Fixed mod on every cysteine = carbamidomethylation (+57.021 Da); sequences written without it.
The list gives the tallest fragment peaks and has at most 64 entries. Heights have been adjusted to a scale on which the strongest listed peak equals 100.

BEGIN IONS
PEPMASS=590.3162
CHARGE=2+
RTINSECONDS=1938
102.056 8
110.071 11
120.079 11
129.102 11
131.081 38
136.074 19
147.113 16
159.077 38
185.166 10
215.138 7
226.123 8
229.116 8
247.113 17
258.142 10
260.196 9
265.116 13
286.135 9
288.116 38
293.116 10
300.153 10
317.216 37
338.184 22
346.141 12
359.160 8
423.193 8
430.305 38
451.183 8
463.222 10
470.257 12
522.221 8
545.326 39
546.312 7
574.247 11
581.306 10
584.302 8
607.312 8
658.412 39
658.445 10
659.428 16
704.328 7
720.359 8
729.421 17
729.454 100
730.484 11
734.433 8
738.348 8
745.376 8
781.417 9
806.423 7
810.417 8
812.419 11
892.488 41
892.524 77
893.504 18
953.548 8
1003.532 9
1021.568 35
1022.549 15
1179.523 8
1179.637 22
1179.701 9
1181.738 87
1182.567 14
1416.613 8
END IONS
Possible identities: {"SAEYALDIGIK": 0.99}
Matched intensity: 53%; Cleavages seen: 9 of 10; Order taken from the database: S1-A2
Fragment annotation: imm(E) = 102.056, y1-H2O = 129.102, a2 = 131.081, imm(Y) = 136.074, y1 = 147.113, b2 = 159.077, int. LD = 229.116, y2 = 260.196, int. EY-CO = 265.116, b3 = 288.116, int. EY = 293.116, y3 = 317.216, y4 = 430.305, b4 = 451.183, int. YALD = 463.222, b5 = 522.221, y5 = 545.326, precursor-H2O++ = 581.306, y6 = 658.412, y7 = 729.454, y8 = 892.524, y9-H2O = 1003.532, y9 = 1021.568

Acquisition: The sample is from Schistosoma haematobium. The sample: strain: Egyptian strain. Enzymatic digestion was performed using trypsin. The experiment used TripleTOF 5600 as its mass spectrometer.